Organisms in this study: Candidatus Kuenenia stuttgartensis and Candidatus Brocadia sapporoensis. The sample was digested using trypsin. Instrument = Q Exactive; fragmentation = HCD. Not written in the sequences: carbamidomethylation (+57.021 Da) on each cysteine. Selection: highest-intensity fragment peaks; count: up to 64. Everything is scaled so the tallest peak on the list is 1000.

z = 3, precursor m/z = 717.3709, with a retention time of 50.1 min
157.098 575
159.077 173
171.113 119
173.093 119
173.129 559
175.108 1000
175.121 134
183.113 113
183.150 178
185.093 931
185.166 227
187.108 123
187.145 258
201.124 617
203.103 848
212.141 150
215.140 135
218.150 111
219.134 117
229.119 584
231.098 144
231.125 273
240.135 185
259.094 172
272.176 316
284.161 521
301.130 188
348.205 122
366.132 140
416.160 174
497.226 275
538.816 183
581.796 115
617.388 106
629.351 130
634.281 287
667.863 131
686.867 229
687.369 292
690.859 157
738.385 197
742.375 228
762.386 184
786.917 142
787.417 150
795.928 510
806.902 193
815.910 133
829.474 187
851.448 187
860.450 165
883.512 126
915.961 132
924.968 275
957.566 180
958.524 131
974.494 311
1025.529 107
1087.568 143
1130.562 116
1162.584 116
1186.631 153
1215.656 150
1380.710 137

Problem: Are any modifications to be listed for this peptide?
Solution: Reportable modification: yes; deamidation on N16.

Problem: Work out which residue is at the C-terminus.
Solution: Leucine or isoleucine (L/I)

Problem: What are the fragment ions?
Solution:
- 219.134: y2 +SI
- 497.226: y4 +YN[Deamidated]
- 634.281: y5 +H
- 762.386: y6 +K
- 1130.562: y9 +RPD
- 1380.710: y11 +HI
- 690.859: y11++
- 795.928: y13++ +PI
- 860.450: y14++ +E
- 924.968: y15++ +E
- 974.494: y16++ +V
- 203.103: b2 +TT
- 201.124: y2-H2O
- 738.385: y12-H2O++
- 786.917: y13-H2O++
- 787.417: y13-NH3++
- 851.448: y14-H2O++
- 915.961: y15-H2O++
- 185.093: b2-H2O
- 284.161: b3-H2O
- 175.108: a2
- 229.119: int(VE)
- 231.098: int(EE-CO)
- 259.094: int(EE)
- 301.130: int(HY)
- 348.205: int(PIH)
- 366.132: int(YN[Deamidated]S)
- 416.160: int(HYN[Deamidated])
- 617.388: int(PIHIR)

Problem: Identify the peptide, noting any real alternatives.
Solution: TTVEEPIHIRPDKHYN[Deamidated]SI - 0.95